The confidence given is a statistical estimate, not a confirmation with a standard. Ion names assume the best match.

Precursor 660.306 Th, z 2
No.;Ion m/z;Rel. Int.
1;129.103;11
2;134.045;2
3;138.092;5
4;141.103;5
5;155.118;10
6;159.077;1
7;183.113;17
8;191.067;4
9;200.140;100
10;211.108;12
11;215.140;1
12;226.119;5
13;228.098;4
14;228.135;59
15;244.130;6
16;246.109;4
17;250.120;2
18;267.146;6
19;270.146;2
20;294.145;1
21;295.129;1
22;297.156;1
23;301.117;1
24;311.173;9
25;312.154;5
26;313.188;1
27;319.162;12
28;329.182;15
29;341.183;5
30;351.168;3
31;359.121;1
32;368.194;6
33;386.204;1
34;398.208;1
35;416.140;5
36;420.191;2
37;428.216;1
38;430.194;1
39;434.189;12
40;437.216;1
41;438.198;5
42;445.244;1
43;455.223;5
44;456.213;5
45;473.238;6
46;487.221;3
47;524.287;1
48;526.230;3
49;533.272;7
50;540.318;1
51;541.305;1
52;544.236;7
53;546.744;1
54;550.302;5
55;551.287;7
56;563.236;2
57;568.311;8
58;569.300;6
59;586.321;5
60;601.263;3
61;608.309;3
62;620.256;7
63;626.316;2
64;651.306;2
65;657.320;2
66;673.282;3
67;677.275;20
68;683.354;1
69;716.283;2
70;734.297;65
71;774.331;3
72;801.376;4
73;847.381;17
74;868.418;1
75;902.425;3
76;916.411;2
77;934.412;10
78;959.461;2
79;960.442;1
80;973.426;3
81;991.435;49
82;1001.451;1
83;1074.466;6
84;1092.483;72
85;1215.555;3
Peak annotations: y1 +D at 134.045 | y2 +G at 191.067 | y3 +K at 319.162 | y4 +D at 434.189 | y5 +E at 563.236 | y6 +G at 620.256 | y7 +G at 677.275 | y8 +G at 734.297 | y9 +L at 847.381 | y10 +S at 934.412 | y11 +G at 991.435 | y12 +T at 1092.483 | y12^2 at 546.744 | b2 +NL at 228.135 | b3 +T at 329.182 | b4 +G at 386.204 | b5 +S at 473.238 | b6 +L at 586.321 | b11 at 1001.451 | y8-18 at 716.283 | y10-18 at 916.411 | y11-18 at 973.426 | y11-18^2 at 487.221 | y12-18 at 1074.466 | b2-17 at 211.108 | b3-18 at 311.173 | b3-17 at 312.154 | b4-18 at 368.194 | b5-18 at 455.223 | b5-17 at 456.213 | b6-18 at 568.311 | b6-17 at 569.300 | b7-17 at 626.316 | b10-18 at 868.418 | a2 at 200.140 | a5 at 445.244 | prec-18^2 at 651.306 | internal TG at 159.077 | internal LT at 215.140 | internal TGS-18 at 228.098 | internal DK at 244.130 | internal TGS at 246.109 | internal GGGE at 301.117 | internal GGED at 359.121 | internal GEDK at 430.194
Putative peptide: NLTGSLGGGEDKGD
Estimated probability: 99%
Molecular formula: C52H86N16O24 | Explained intensity: 79% | From protein: Complexin-3 (CPLX3, Q8WVH0) | Protein's organism: Homo sapiens | Precursor neutral mass: 1318.597 Da | Order not shown by the fragments: N1-L2

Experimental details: The sample derives from Homo sapiens. Note that fragmentation was by HCD.